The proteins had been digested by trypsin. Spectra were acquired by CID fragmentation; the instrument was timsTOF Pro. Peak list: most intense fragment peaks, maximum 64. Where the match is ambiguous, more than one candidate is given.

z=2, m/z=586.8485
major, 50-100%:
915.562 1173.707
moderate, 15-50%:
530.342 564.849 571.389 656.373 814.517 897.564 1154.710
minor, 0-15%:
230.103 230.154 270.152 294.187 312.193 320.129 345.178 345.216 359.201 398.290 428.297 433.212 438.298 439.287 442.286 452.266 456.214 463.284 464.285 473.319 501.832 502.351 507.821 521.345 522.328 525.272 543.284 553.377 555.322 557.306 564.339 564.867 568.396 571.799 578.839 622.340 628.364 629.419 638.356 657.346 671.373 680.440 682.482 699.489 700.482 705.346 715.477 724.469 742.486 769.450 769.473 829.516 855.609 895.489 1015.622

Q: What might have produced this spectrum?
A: [Carbamidomethyl]-TVTDKPTLIK (0.90)

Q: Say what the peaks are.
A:
571.389: y5
699.489: y6
814.517: y7
915.562: y8
507.821: y9 2+
359.201: b3
553.377: y5-H2O
897.564: y8-H2O
456.214: b4-H2O
895.489: b8-H2O
230.154: a2

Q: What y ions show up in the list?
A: y5, y6, y7, y8 and y9.

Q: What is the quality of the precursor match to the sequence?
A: A theoretical m/z of 586.8479 puts the error at +1.0 ppm.